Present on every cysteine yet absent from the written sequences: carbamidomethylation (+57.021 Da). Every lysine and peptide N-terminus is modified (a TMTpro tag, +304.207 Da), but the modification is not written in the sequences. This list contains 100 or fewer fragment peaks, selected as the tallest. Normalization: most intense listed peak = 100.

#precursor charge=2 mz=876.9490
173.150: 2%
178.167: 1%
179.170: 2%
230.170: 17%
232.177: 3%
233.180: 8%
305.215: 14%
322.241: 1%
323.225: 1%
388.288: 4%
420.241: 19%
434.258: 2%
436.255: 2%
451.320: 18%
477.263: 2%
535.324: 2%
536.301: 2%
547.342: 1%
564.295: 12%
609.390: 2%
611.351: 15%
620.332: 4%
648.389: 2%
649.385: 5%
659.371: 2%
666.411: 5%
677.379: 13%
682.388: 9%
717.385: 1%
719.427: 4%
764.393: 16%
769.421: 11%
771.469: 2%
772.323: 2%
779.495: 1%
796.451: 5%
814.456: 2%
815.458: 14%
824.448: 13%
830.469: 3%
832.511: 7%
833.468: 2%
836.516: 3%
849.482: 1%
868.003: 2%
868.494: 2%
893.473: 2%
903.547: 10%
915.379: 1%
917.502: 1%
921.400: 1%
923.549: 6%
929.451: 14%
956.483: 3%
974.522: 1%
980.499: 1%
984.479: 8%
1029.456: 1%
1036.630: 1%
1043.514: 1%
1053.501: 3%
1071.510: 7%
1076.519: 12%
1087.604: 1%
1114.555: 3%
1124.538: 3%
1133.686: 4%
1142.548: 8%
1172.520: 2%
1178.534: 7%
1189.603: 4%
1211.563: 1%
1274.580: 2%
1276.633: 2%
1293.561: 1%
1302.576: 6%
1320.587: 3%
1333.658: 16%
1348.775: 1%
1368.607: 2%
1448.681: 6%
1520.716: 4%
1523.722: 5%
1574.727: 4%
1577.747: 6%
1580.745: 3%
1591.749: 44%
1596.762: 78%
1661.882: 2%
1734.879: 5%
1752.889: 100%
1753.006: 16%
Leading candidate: DGSLFCSACK (confidence 0.99)
Modified residues: only the fixed ones; Chemical formula: C62[13C]14H123N15[15N]4O23S2; Theoretical neutral mass: 1751.8832 Da; Matched intensity: 49%; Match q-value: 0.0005; Neutral mass: 1751.883 Da
Peaks accounted for: 1752.889 is p; 420.241 is b1; 451.320 is y1; 1333.658 is y9; 611.351 is y2; 929.451 is y5; 305.215 is tag ion; 824.448 is b5; 677.379 is b4; 1076.519 is y6; 564.295 is b3; 769.421 is y4; 682.388 is y3; 984.479 is b6; 1142.548 is b8; 1071.510 is b7; 1302.576 is b9; 649.385 is a4; 796.451 is a5; 1189.603 is y7; 956.483 is a6; 1124.538 is b8-18; 1053.501 is b7-18; 1114.555 is a8; 536.301 is a3; 477.263 is b2; 1274.580 is a9; 1276.633 is y8; 659.371 is b4-18; 1043.514 is a7

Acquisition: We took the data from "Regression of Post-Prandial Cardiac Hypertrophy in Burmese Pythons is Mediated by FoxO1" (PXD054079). The sample under study is from Python bivittatus. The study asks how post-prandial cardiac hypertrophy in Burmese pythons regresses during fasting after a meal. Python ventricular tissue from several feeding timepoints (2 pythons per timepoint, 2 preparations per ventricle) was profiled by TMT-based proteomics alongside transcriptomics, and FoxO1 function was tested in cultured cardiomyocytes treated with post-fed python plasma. The sample: material: heart ventricle tissue; mixed: pooled feeding timepoints (TMT multiplex). Proteolysis was carried out with trypsin. Spectrometer: Q Exactive HF-X. Multiply charged fragments may be listed at their singly charged m/z, since the data were charge-deconvoluted.